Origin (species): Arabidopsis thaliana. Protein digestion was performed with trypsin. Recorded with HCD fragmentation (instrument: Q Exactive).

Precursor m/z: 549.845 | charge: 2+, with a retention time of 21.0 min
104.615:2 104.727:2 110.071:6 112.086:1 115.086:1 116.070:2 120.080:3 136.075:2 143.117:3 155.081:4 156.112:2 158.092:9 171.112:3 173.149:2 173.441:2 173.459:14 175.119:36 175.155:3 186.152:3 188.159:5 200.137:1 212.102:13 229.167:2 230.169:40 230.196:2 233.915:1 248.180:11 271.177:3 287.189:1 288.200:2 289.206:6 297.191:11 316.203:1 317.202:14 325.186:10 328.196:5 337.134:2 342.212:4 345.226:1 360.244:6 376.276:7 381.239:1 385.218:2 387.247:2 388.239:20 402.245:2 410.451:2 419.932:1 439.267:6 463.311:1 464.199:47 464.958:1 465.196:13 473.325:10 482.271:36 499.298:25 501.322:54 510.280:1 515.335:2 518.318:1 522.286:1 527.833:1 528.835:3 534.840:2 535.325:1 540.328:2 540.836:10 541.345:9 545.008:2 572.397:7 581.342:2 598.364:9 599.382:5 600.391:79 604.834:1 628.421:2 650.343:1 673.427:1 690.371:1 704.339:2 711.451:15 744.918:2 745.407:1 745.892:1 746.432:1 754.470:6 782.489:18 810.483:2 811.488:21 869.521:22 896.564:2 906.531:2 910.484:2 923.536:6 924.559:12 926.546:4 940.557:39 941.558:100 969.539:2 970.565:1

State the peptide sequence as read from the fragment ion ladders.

The precursor, m/z 549.845 with charge state 2+, has neutral mass 1097.675 Da.

y series, read from the C-terminus, beginning at water plus a proton (19.018):
y1 175.119: +156.101 = R
y2 288.200: +113.081 = L/I
y3 345.226: +57.026 = G
y4 402.245: +57.019 = G
y5 499.298: +97.053 = P
y6 598.364: +99.066 = V
y7 711.451: +113.087 = L/I
y8 782.489: +71.038 = A
Subtracting the last y ion from MH+: 316.19 = S with the terminal +229.16

With a proton (1.007) as the starting point, the b ladder from the N-terminus reads:
b1 317.202: +316.195 = S with the terminal +229.16
b2 388.239: +71.037 = A
b3 501.322: +113.083 = L/I
b4 600.391: +99.069 = V
b6 754.470: +154.079 = a gap consistent with G + P
b7 811.488: +57.018 = G
MH+ - H2O - last b ion: 269.18 = a gap consistent with L/I + R

The matched peptide reads (+229.16)-SALVPGGIR and has a calculated mass of 1097.676 Da. These steps cannot tell L from I.

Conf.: very high
Assigned peaks: 175.119 y1 | 288.200 y2 | 345.226 y3 | 402.245 y4 | 499.298 y5 | 598.364 y6 | 711.451 y7 | 782.489 y8 | 317.202 b1 | 388.239 b2 | 501.322 b3 | 600.391 b4 | 754.470 b6 | 811.488 b7 | 158.092 y1-NH3 | 271.177 y2-NH3 | 328.196 y3-NH3 | 385.218 y4-NH3 | 482.271 y5-NH3 | 581.342 y6-NH3 | 289.206 a1 | 360.244 a2 | 473.325 a3 | 572.397 a4 | 540.836 p-H2O++ | 143.117 int. GI-CO | 155.081 int. PG | 171.112 int. GI | 212.102 int. PGG | 325.186 int. PGGI | 112.086 R-NH3 immonium | 230.169 tag ion